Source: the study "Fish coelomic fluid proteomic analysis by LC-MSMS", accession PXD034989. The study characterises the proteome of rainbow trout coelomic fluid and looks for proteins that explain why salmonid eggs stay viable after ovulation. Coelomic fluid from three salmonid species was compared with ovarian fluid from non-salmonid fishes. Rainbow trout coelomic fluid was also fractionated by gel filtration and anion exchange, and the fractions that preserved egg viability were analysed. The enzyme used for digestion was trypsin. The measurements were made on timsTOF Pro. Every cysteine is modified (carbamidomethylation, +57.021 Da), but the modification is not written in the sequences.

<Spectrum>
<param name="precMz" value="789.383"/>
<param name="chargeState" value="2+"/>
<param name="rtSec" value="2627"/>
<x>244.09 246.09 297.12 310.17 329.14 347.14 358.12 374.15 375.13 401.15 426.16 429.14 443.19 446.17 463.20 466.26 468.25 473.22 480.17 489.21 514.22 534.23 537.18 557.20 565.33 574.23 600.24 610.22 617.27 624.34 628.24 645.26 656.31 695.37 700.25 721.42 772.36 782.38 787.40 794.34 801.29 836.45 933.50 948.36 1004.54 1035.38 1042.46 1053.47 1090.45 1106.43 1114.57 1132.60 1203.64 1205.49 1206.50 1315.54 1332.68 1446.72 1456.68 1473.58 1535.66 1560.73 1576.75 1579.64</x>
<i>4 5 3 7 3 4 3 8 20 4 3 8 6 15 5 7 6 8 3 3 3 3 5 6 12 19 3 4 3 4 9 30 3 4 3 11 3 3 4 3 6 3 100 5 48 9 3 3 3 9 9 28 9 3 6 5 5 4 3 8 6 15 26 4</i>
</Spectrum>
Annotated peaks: 310.17: y2, 466.26: y4, 565.33: y5, 721.42: y7, 836.45: y8, 933.50: y9, 1004.54: y10, 1132.60: y11, 1203.64: y12, 1332.68: y13, 1446.72: y14, 246.09: b2, 375.13: b3, 446.17: b4, 574.23: b5, 645.26: b6, 429.14: b4-NH3, 557.20: b5-NH3, 628.24: b6-NH3, 347.14: a3, 617.27: a6, 329.14: int. EAQ, 443.19: int. NEAQ
Proposed sequence: MNEAQAPDGVVGVYK
Certainty: confident, 99%
Close rivals: none close
Modified residues: none | Chemical formula: C68H108N18O23S | Theoretical neutral mass: 1576.7555 Da | Matched intensity: 62% | Neutral mass: 1576.751 Da | Stretches of unproven order: G9-V10, G12-V13, Y14-K15